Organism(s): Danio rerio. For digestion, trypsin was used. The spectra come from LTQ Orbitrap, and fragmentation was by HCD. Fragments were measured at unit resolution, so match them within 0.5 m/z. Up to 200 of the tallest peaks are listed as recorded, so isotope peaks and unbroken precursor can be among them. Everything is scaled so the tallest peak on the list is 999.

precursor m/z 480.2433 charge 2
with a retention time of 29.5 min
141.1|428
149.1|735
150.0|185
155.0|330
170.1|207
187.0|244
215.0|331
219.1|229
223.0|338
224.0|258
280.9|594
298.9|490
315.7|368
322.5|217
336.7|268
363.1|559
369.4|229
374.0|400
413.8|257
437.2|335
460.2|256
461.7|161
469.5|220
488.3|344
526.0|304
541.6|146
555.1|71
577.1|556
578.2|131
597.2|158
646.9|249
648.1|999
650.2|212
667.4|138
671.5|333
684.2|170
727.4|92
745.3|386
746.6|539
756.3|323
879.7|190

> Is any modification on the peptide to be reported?
The answer is no.

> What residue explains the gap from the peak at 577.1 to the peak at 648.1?
A gap of 71.0 fits alanine (A), residue mass 71.0.

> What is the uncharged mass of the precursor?
958.472 Da [(m/z − 1.00728) × 2].

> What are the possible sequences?
VDPAVDTSR
Match confidence: 95%
Other contenders: none

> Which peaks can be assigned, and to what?
187.0,a2
215.0,b2
363.1,y3
577.1,y5
578.2,y5 isotope
597.2,b6
648.1,y6
745.3,y7

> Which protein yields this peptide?
Filamin-B isoform X1 (flnba, A0AC58GU10), residues 1220 to 1228.

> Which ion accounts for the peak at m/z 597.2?
m/z 597.2 is due to b6, that is, the first 6 residues (VDPAVD), charge 1+.